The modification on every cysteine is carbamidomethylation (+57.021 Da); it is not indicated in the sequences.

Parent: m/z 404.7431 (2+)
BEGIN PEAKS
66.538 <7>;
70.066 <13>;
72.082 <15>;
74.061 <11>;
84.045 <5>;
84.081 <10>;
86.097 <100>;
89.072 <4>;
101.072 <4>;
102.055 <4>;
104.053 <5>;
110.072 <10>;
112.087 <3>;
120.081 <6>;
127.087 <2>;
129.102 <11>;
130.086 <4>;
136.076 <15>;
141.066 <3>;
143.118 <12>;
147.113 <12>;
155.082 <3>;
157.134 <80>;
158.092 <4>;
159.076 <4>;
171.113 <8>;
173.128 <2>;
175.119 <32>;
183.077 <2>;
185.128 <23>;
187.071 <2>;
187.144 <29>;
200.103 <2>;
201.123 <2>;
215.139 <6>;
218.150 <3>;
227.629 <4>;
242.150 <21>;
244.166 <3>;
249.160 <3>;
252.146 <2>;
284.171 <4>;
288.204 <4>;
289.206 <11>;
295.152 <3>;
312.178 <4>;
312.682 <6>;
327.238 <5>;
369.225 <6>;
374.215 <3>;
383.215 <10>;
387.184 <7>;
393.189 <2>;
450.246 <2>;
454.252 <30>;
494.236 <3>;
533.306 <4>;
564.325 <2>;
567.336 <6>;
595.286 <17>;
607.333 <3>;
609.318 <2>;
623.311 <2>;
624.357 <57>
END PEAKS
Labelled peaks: 175.119 (y1), 312.178 (y2), 383.215 (y3), 454.252 (y4), 227.629 (y4++), 567.336 (y5), 284.171 (y5++), 624.357 (y6), 312.682 (y6++), 369.225 (y7++), 185.128 (b2), 242.150 (b3), 158.092 (y1-NH3), 295.152 (y2-NH3), 607.333 (y6-NH3), 157.134 (a2), 143.118 (internal-LG-CO), 171.113 (internal-LG), 86.097 (L/I immonium), 110.072 (H immonium), 112.087 (R-NH3 immonium)
Possible identities:
* ALGLAAHR (99%)
Mods: none
Calculated mass: 807.4715 Da
Error: +0.2 ppm
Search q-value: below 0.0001
Organism: Myxococcus xanthus
Precursor neutral mass: 807.472 Da
Order taken from the database: none

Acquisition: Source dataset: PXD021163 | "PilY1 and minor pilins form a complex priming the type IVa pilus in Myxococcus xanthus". The material is from Myxococcus xanthus DK 1622. Sample details: strain: DK1622 derivative. Digestion was done with trypsin. Instrument of acquisition: Q Exactive.